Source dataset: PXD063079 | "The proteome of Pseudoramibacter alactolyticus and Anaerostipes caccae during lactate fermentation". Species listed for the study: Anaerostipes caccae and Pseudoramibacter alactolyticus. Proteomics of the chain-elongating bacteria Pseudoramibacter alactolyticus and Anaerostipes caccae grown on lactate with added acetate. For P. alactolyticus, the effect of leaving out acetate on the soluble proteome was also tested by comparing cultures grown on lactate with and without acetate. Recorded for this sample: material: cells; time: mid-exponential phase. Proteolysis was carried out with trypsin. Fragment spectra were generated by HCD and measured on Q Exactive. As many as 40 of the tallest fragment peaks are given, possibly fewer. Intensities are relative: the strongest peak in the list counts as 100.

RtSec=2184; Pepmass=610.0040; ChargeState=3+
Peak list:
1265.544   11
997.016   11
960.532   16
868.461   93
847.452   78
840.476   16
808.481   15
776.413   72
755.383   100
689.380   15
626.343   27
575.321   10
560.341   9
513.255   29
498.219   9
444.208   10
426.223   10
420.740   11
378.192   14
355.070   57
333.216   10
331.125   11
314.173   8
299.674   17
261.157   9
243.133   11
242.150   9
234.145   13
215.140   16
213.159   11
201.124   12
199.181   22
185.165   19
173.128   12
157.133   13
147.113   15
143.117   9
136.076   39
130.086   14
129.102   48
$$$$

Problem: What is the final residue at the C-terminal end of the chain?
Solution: Lysine, K.

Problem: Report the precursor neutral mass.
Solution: Taking the proton mass 1.00728 off the m/z and then multiplying by 3 gives 1826.990 Da.

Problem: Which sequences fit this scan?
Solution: QRNNLELIASENLVSK [high, 99%]

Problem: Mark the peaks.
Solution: 129.102 (y1-H2O), 130.086 (y1-NH3), 147.113 (y1), 185.165 (int. LV-CO), 213.159 (int. LV), 215.140 (y4-NH3++), 234.145 (y2), 243.133 (int. LE), 331.125 (int. SEN), 333.216 (y3), 378.192 (b6++), 426.223 (b7-NH3++), 444.208 (int. SENL), 513.255 (b4), 560.341 (y5), 626.343 (b5), 689.380 (y6), 755.383 (b6), 776.413 (y7), 847.452 (y8), 868.461 (b7), 960.532 (y9)